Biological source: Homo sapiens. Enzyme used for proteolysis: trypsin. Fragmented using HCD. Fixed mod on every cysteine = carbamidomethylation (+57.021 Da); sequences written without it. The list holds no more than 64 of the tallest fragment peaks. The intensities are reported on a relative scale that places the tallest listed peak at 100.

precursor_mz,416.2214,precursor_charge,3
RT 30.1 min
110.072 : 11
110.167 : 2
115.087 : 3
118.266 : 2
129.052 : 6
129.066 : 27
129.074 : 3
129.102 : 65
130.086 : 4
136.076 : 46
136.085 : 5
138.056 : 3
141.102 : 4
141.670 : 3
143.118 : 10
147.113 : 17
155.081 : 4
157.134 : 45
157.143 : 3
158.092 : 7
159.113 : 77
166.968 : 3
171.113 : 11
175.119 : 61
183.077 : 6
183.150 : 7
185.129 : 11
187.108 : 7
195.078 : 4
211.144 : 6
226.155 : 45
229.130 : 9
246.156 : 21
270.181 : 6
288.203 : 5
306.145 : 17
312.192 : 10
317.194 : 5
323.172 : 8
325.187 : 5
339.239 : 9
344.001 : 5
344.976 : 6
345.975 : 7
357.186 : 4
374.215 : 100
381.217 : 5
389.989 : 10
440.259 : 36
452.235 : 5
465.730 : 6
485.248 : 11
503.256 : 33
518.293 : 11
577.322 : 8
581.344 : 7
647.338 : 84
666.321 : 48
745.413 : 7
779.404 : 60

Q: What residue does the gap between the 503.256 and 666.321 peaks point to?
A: It works out to 163.065, which fits tyrosine (Y) (residue mass 163.063).

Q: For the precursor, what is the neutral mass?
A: Evaluating 3 × (m/z − 1.00728) gives 1245.642 Da.

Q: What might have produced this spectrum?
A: GANPKIYEGAAR [confident]

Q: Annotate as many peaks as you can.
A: 129.066 b2 | 136.076 imm Y | 158.092 y1-17 | 175.119 y1 | 226.155 PK internal | 229.130 y2-17 | 246.156 y2 | 317.194 y3 | 339.239 PKI internal | 357.186 y4-17 | 374.215 y4 | 485.248 y5-18 | 503.256 y5 | 581.344 b6 | 666.321 y6 | 779.404 y7

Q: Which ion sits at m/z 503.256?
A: m/z 503.256 is labelled y5, which refers to the last 5 residues (EGAAR), charge 1+.

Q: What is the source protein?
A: COMM domain-containing protein 2 (COMMD2, Q86X83), residues 38 to 49.

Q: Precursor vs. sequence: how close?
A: Taking 416.2228 as the calculated m/z, the error equals -3.4 ppm.